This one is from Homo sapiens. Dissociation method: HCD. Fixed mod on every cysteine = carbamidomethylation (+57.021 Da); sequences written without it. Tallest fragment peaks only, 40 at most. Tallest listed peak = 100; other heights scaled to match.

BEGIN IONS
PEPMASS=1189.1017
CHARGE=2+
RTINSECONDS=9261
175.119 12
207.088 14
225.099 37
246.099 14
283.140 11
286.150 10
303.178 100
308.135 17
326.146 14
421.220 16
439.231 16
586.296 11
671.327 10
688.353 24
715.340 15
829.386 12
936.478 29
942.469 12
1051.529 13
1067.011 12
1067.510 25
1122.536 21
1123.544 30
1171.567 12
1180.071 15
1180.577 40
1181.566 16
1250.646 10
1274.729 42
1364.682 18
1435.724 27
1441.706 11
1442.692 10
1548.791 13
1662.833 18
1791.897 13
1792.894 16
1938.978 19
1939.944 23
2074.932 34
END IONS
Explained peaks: 207.09 b2-H2O | 225.10 b2 | 308.14 b3-H2O | 326.15 b3 | 421.22 b4-H2O | 439.23 b4 | 586.30 b5 | 715.34 b6 | 829.39 b7 | 936.48 y7 | 942.47 b8 | 1067.01 b18^2 | 1067.51 b18^2+i | 1122.54 y9 | 1123.54 b19^2 | 1180.58 parent-NH3^2 | 1250.65 y10 | 1364.68 y11 | 1435.72 y12 | 1441.71 b13 | 1548.79 y13 | 1662.83 y14 | 1791.90 y15 | 1792.89 y15+i | 1938.98 y16
Call: HSTIFENLANKADRDQYELL [secure, 99%]
Elemental formula: C104H161N29O35
Precursor error: +7.5 ppm
Explained intensity: 57%
Measured neutral mass: 2376.189 Da
Order taken from the database: H1-S2, A12-D13, R14-E18